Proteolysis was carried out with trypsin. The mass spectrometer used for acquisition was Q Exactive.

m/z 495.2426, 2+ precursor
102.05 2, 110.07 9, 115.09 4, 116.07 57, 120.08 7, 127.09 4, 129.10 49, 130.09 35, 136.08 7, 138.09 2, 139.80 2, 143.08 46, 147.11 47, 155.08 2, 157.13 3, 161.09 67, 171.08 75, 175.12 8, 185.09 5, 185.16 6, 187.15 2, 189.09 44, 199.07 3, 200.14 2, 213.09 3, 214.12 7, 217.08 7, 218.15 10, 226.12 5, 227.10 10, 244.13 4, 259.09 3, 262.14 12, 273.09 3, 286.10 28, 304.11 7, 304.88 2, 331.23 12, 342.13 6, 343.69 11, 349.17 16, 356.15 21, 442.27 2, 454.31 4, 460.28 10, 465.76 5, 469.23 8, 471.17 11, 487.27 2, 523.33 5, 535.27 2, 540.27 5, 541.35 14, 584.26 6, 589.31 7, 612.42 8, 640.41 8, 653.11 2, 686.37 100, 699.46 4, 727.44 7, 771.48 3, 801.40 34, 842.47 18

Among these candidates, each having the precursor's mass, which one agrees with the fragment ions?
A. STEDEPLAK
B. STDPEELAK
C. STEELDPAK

Chosen: B (STDPEELAK). Matched b and y fragment ions: 5 for A, 10 for B and 4 for C.

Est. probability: 99%
What each peak is:
102.05	imm E
129.10	y_1-H2O
130.09	y_1-NH3
147.11	y_1
161.09	a_2
171.08	b_2-H2O
185.09	internal DP-CO
189.09	b_2
199.07	internal TD-H2O
200.14	y_2-H2O
213.09	internal DP
217.08	internal TD
218.15	y_2
227.10	internal PE
259.09	internal EE
286.10	b_3-H2O
304.11	b_3
331.23	y_3
342.13	internal DPE
343.69	y_6 2+
356.15	internal PEE
442.27	y_4-H2O
460.28	y_4
469.23	internal PEEL
471.17	internal DPEE
540.27	internal PEELA
589.31	y_5
686.37	y_6
801.40	y_7